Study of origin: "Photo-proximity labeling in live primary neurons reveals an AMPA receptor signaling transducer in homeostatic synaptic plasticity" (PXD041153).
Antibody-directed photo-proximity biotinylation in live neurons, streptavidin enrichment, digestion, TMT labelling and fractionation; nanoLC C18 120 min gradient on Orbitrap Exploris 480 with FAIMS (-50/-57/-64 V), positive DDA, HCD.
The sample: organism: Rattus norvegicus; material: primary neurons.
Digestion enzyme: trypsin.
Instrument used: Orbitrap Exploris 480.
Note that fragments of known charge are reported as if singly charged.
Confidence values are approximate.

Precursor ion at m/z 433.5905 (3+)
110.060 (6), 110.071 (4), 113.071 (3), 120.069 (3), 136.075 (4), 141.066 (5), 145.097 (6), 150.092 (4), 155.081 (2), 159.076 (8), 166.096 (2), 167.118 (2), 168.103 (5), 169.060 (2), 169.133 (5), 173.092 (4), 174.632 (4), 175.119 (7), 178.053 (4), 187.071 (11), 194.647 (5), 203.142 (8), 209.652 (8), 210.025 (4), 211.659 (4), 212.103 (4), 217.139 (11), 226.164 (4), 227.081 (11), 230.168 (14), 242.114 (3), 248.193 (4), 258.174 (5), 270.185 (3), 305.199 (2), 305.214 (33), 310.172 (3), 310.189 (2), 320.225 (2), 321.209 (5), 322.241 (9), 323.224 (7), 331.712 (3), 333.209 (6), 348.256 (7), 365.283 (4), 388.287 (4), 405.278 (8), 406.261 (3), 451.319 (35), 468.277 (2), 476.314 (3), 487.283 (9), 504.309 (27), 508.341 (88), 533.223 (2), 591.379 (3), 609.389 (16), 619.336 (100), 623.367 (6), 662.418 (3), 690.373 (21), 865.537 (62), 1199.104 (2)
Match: [TMTpro]-QADATGK[TMTpro], moderate, 80%; or [TMTpro]-EANATGK[TMTpro], very low, 10%
Different peptides fit this precursor.
Neutral mass: 1297.750 Da
Assigned peaks under the best match: y1 = 451.32 | y1++ = 226.16 | y2 = 508.34 | y3 = 609.39 | y3++ = 305.20 | b2 = 504.31 | b3 = 619.34 | b4 = 690.37 | y3-H2O = 591.38 | y4-H2O = 662.42 | y4-H2O++ = 331.71 | b2-NH3 = 487.28 | a1 = 405.28 | a2 = 476.31 | internal TG-H2O = 141.07 | internal AT-CO = 145.10 | internal AT-H2O = 155.08 | internal TG = 159.08 | internal AT = 173.09 | internal AD = 187.07 | tag ion = 305.21